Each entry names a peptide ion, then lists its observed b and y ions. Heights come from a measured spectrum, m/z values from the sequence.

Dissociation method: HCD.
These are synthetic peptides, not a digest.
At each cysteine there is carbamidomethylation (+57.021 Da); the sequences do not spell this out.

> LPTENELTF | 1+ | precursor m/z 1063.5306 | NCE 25
pk 211.144 5 = b2
pk 267.134 2 = y2
pk 312.192 4 = b3
pk 380.218 2 = y3
pk 441.234 15 = b4
pk 555.277 23 = b5
pk 623.304 3 = y5
pk 684.320 100 = b6
pk 797.404 86 = b7
pk 898.452 41 = b8
pk 950.447 19 = y8

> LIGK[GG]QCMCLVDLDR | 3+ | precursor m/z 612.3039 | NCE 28
pk 175.119 13 = y1
pk 227.175 26 = b2
pk 284.197 3 = b3
pk 290.146 7 = y2
pk 309.166 2 = y5^2
pk 403.230 19 = y3
pk 445.724 5 = y7^2
pk 473.236 4 = b7^2
pk 511.244 2 = y8^2
pk 518.257 67 = y4
pk 526.335 2 = b4
pk 553.251 6 = b8^2
pk 591.259 3 = y9^2
pk 609.793 4 = b9^2
pk 617.325 77 = y5
pk 654.393 4 = b5
pk 655.289 7 = y10^2
pk 730.409 50 = y6
pk 776.357 15 = y11^2
pk 804.868 100 = y12^2
pk 814.424 8 = b6
pk 861.410 20 = y13^2
pk 890.440 45 = y7
pk 945.464 7 = b7
pk 1021.481 16 = y8
pk 1105.495 10 = b8
pk 1181.511 17 = y9
pk 1218.579 3 = b9
pk 1309.570 18 = y10

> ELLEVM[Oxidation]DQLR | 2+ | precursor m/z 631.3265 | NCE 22
pk 175.119 19 = y1
pk 243.134 96 = b2
pk 288.203 13 = y2
pk 356.218 23 = b3
pk 389.200 12 = y6^2
pk 416.262 9 = y3
pk 453.721 16 = y7^2
pk 485.261 22 = b4
pk 510.263 100 = y8^2
pk 531.289 35 = y4
pk 566.805 9 = y9^2
pk 584.329 10 = b5
pk 678.324 85 = y5
pk 731.364 3 = b6
pk 777.392 81 = y6
pk 906.435 67 = y7
pk 1019.519 38 = y8
pk 1087.534 3 = b9

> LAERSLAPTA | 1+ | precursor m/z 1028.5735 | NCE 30
pk 185.128 12 = b2
pk 288.155 49 = y3
pk 314.171 15 = b3
pk 359.193 24 = y4
pk 470.272 72 = b4
pk 557.304 37 = b5
pk 670.388 34 = b6
pk 715.410 100 = y7
pk 741.425 81 = b7
pk 939.526 14 = b9

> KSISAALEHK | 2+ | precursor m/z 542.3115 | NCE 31
pk 147.113 42 = y1
pk 216.134 17 = b2
pk 284.172 54 = y2
pk 329.218 15 = b3
pk 413.214 10 = y3
pk 469.259 15 = b9^2
pk 478.264 27 = y9^2
pk 526.298 17 = y4
pk 597.336 17 = y5
pk 668.373 15 = y6
pk 671.409 12 = b7
pk 755.405 71 = y7
pk 800.451 33 = b8
pk 868.489 48 = y8
pk 937.510 35 = b9
pk 955.521 100 = y9

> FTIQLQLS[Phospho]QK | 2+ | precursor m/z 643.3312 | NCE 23
pk 147.113 22 = y1
pk 249.123 87 = b2
pk 442.170 74 = y3
pk 462.731 12 = y7^2
pk 490.266 54 = b4
pk 519.273 92 = y8^2
pk 555.254 38 = y4
pk 603.350 30 = b5
pk 683.312 37 = y5
pk 731.409 31 = b6
pk 796.396 100 = y6
pk 844.493 40 = b7
pk 924.455 56 = y7
pk 1037.539 90 = y8
pk 1138.587 17 = y9

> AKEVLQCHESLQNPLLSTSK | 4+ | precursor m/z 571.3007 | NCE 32
pk 147.113 8 = y1
pk 200.139 14 = b2
pk 234.145 14 = y2
pk 329.182 9 = b3
pk 335.193 16 = y3
pk 373.226 51 = y7^2
pk 422.225 36 = y4
pk 428.250 7 = b4
pk 430.248 2 = y8^2
pk 483.745 3 = b8^2
pk 513.252 4 = b13^3
pk 535.309 100 = y5
pk 541.334 5 = b5
pk 548.266 12 = b9^2
pk 591.782 41 = b10^2
pk 648.324 24 = b11^2
pk 648.393 16 = y6
pk 669.393 2 = b6
pk 712.354 52 = b12^2
pk 745.445 68 = y7
pk 769.375 84 = b13^2
pk 859.488 8 = y8
pk 1095.525 4 = b9
pk 1182.557 1 = b10
pk 1295.641 2 = b11

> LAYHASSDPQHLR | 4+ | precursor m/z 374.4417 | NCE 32
pk 175.119 41 = y1
pk 185.128 4 = b2
pk 213.135 16 = y3^2
pk 277.164 4 = y4^2
pk 288.203 37 = y2
pk 325.690 95 = y5^2
pk 383.192 18 = y10^3
pk 425.262 100 = y3
pk 426.720 4 = y7^2
pk 461.225 3 = y12^3
pk 470.236 14 = y8^2
pk 485.251 2 = b4
pk 505.754 8 = y9^2
pk 553.320 48 = y4
pk 574.284 5 = y10^2
pk 650.373 66 = y5
pk 765.400 4 = y6
pk 845.379 3 = b8
pk 852.432 7 = y7
pk 939.464 7 = y8
pk 1010.501 4 = y9

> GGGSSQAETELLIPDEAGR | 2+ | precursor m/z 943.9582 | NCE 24
pk 232.140 2 = y2
pk 303.178 2 = y3
pk 432.220 3 = y4
pk 474.194 2 = b6
pk 545.231 3 = b7
pk 547.247 2 = y5
pk 644.300 100 = y6
pk 674.274 3 = b8
pk 757.384 24 = y7
pk 775.322 2 = b9
pk 870.468 12 = y8
pk 904.364 4 = b10
pk 983.552 8 = y9
pk 1017.448 6 = b11
pk 1112.595 4 = y10
pk 1130.532 15 = b12
pk 1213.642 9 = y11
pk 1243.616 20 = b13
pk 1342.685 6 = y12
pk 1413.722 6 = y13

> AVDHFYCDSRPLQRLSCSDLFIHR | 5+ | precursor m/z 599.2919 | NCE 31
pk 156.593 8 = y2^2
pk 171.113 8 = b2
pk 175.119 30 = y1
pk 212.103 3 = b4^2
pk 213.135 11 = y3^2
pk 286.140 4 = b3
pk 286.669 17 = y4^2
pk 312.178 62 = y2
pk 343.211 7 = y5^2
pk 423.199 11 = b4
pk 425.262 89 = y3
pk 570.267 11 = b5
pk 572.330 67 = y4
pk 581.310 4 = y14^3
pk 626.264 3 = b10^2
pk 662.355 24 = y16^3
pk 685.414 12 = y5
pk 700.697 4 = y17^3
pk 702.660 5 = b17^3
pk 731.670 4 = b18^3
pk 733.330 4 = b6
pk 754.041 8 = y18^3
pk 770.013 100 = b19^3
pk 800.441 4 = y6
pk 807.707 30 = b20^3
pk 808.395 42 = y19^3
pk 856.730 5 = b21^3
pk 857.418 14 = y20^3
pk 1008.388 18 = b8
pk 1154.515 8 = b19^2
pk 1211.057 3 = b20^2